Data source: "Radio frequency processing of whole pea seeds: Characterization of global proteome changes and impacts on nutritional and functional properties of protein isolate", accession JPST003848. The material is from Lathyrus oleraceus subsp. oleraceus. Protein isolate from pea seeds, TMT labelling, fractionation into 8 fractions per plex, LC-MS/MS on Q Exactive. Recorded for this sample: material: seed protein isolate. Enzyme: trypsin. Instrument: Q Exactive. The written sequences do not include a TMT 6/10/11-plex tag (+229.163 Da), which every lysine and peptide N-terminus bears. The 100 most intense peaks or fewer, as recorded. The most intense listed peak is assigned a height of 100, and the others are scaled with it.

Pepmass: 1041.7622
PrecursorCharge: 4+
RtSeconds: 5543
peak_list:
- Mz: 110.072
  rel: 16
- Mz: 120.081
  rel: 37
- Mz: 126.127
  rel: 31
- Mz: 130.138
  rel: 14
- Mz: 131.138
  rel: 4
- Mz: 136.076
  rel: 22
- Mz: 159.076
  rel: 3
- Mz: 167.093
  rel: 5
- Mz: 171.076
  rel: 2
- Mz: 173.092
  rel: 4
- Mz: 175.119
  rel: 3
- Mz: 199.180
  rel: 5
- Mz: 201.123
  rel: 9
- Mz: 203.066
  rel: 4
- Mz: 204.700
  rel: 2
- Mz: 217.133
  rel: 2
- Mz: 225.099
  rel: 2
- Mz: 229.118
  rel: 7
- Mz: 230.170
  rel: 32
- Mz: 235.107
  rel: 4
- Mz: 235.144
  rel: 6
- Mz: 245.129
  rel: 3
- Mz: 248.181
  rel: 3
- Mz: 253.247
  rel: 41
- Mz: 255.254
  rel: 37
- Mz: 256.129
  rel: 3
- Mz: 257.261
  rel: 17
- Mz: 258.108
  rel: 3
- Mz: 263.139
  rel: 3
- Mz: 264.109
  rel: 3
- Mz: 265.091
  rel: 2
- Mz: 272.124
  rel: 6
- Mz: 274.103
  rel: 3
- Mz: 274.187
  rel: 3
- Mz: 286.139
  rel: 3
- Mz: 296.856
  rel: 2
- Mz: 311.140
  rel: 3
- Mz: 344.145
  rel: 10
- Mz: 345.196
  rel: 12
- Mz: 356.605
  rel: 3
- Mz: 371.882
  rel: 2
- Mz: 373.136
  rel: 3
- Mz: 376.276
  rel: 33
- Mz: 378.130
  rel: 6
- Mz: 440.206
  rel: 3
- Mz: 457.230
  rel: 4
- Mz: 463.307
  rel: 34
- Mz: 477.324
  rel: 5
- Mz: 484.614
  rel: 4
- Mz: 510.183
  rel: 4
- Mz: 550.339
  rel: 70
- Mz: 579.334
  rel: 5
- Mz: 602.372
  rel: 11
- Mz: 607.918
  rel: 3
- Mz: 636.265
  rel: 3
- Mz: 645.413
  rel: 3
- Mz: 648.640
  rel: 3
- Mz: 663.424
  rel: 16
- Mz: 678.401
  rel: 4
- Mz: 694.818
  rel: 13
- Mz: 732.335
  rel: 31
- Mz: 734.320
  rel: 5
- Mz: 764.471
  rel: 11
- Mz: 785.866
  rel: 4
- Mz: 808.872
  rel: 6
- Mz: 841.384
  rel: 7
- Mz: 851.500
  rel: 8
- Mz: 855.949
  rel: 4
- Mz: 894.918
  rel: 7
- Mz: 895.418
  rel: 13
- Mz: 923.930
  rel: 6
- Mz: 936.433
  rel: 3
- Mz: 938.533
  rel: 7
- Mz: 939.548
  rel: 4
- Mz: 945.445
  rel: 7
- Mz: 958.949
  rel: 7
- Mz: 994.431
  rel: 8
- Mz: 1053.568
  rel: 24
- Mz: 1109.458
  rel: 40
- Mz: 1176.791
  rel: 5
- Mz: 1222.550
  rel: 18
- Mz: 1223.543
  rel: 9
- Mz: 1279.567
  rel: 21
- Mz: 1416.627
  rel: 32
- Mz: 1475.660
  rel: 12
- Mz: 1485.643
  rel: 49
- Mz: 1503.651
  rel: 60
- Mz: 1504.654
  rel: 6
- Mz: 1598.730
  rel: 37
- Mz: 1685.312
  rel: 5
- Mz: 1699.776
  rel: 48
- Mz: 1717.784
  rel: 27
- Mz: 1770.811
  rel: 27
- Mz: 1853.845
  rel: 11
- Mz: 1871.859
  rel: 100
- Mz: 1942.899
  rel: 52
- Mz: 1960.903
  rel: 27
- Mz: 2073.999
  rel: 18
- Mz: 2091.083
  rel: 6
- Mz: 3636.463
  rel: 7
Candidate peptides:
#1 DASNDFDDIGHSITATALLDDFYVGDIDSSTISSK (high, 99%)
Formula: C175[13C]8H281N41[15N]2O67
Theoretical neutral mass: 4163.0112 Da
Precursor mass error: +2.0 ppm
Intensity explained: 80%
Backbone bonds with an ion: 22 of 34
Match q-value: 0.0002
Protein match: Cytochrome b5 heme-binding domain-containing protein (KIW84_076507, A0A9D4VWP6)
Organism: Pisum sativum
What each peak is: imm. H 110.072, imm. F 120.081, reporter ion 126.127, reporter ion 130.138, reporter ion 131.138, imm. Y 136.076, internal-AS 159.076, internal-TA 173.092, internal-SI 201.123, internal-DS 203.066, internal-HS 225.099, internal-DI 229.118, tag ion 230.170, internal-YV-CO 235.144, internal-YV 263.139, internal-VGD 272.124, internal-DIG 286.139, internal-FY 311.140, internal-DDI 344.145, b(1) 345.196, y(1) 376.276, internal-DFD 378.130, internal-LLDD 457.230, y(2) 463.307, y(3) 550.339, y(4)-H2O 645.413, y(4) 663.424, b(5) 732.335, y(5) 764.471, b(13)++ 808.872, y(6) 851.500, b(15)++ 894.918, b(15)++ iso1 895.418, b(16)-H2O++ 936.433, y(7) 938.533, b(16)++ 945.445, b(7) 994.431, y(8) 1053.568, b(8) 1109.458, b(9) 1222.550, b(9) iso1 1223.543, b(10) 1279.567, b(11) 1416.627, a(12) 1475.660, b(12)-H2O 1485.643, b(12) 1503.651, b(12) iso1 1504.654, b(13)-H2O 1598.730, b(14)-H2O 1699.776, b(14) 1717.784, b(15)-H2O 1770.811, b(16)-H2O 1871.859, b(17)-H2O 1942.899, b(17) 1960.903, b(18) 2073.999